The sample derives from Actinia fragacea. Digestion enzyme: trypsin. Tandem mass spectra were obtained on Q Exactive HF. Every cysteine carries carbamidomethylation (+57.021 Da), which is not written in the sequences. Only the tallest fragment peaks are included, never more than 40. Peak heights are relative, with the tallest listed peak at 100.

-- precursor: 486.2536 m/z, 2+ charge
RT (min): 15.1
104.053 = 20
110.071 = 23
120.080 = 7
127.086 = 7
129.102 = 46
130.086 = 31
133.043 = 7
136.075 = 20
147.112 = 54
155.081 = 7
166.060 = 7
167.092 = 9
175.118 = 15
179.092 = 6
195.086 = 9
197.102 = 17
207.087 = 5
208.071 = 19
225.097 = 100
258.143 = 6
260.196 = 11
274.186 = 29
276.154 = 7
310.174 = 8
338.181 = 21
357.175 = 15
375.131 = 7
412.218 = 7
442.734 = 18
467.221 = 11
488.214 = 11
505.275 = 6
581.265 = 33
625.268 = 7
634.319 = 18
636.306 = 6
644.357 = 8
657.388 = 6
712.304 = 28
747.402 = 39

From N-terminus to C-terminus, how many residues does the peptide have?
8 residues in total.

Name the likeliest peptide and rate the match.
{"SHIENMIK": "99%"}

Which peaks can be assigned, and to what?
104.053 (immonium M); 110.071 (immonium H); 129.102 (y1-H2O); 130.086 (y1-NH3); 147.112 (y1); 197.102 (a2); 207.087 (b2-H2O); 225.097 (b2); 260.196 (y2); 338.181 (b3); 357.175 (internal IEN); 375.131 (internal ENM); 442.734 (y7^2+); 467.221 (b4); 488.214 (internal IENM); 505.275 (y4); 581.265 (b5); 634.319 (y5); 712.304 (b6); 747.402 (y6)